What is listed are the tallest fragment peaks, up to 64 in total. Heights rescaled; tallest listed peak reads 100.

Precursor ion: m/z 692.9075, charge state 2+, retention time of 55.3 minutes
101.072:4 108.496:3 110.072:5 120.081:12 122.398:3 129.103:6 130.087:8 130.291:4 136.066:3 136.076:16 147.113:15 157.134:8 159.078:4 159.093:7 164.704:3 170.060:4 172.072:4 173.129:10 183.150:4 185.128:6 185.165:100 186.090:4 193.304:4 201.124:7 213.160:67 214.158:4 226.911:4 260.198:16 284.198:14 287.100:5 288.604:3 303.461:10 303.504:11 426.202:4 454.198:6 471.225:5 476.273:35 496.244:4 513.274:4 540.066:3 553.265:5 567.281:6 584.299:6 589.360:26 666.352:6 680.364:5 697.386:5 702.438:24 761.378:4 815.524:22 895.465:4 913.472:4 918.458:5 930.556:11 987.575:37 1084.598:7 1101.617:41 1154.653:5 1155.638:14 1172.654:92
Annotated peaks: 185.165 is a2, 1172.654 is y11, 213.160 is b2, 1101.617 is y10, 987.575 is y9, 476.273 is y4, 589.360 is y5, 702.438 is y6, 815.524 is y7, 260.198 is y2, 147.113 is y1, 284.198 is b3, 1155.638 is y11-NH3, 930.556 is y8, 173.129 is IS-CO internal, 130.087 is y1-NH3, 157.134 is LA-CO internal, 201.124 is IS internal, 1084.598 is y10-NH3, 129.103 is y1-H2O, 666.352 is b7-NH3, 185.128 is LA internal, 287.100 is NGD internal, 1154.653 is y11-H2O, 553.265 is b6-NH3, 186.090 is AN internal, 172.072 is NG internal
Interpretation: VLANGDLLISEIK (99%)
Mods: none | Elemental formula: C62H109N15O20 | Share of listed intensity explained: 77% | Cleavages seen: 10 of 12 | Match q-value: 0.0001 | From protein: Neural/ectodermal development factor IMP-L2 (ImpL2, Q09024) | Protein positions: 223-235 | Organism: Drosophila melanogaster | Neutral mass: 1383.800 Da

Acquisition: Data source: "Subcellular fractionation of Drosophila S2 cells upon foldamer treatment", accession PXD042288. The sample was sourced from Drosophila melanogaster. Sample details: material: cultured cells; medium: Schneider's Drosophila medium; time: 48 h. The protein sample was treated with trypsin for digestion. For these measurements the instrument was Q Exactive HF and fragmentation was done by HCD.